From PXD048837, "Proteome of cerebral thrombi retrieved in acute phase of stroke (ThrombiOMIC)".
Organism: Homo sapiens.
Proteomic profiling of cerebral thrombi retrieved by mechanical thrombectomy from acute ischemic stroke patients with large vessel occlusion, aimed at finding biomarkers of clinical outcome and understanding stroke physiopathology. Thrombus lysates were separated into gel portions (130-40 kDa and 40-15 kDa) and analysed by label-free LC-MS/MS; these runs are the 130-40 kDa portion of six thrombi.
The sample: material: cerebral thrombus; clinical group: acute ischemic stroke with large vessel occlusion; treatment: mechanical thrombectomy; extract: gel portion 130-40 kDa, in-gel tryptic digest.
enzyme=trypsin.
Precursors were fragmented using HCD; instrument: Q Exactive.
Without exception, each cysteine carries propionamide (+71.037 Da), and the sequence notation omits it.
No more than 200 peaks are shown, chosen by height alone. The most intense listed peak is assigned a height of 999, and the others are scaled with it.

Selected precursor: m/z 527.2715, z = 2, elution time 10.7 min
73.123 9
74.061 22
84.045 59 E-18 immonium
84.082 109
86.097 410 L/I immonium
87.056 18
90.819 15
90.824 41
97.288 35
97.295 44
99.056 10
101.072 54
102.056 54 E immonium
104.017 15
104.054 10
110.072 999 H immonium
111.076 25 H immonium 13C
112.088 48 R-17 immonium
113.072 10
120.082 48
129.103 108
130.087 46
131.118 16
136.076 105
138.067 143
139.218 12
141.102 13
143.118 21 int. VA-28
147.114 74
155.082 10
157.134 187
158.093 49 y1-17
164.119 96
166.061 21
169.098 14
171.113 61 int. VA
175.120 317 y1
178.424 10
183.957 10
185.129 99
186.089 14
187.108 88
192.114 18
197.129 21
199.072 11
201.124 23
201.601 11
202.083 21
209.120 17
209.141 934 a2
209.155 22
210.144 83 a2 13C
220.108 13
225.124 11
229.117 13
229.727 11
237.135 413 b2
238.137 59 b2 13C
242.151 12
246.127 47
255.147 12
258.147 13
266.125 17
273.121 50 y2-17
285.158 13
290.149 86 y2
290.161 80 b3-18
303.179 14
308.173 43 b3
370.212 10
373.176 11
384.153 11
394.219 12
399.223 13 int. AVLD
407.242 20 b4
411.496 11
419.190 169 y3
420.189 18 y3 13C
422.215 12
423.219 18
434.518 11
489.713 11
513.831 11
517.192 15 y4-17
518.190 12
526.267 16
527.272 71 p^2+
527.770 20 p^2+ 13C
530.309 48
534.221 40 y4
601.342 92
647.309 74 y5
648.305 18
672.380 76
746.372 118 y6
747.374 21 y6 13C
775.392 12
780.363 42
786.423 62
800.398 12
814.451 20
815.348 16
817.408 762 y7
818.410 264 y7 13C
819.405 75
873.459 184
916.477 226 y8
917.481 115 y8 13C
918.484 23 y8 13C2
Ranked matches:
1. HVAVLDEDR	high, 99%
Mods: none
Formula: C44H72N14O16
Calculated mass: 1052.5251 Da
Mass error: +3.2 ppm
Explained intensity: 69%
Protein match: Hexokinase-3 (HK3, P52790)
Location: 257-265
Measured neutral mass: 1052.528 Da
Order not fixed by the main ion series: none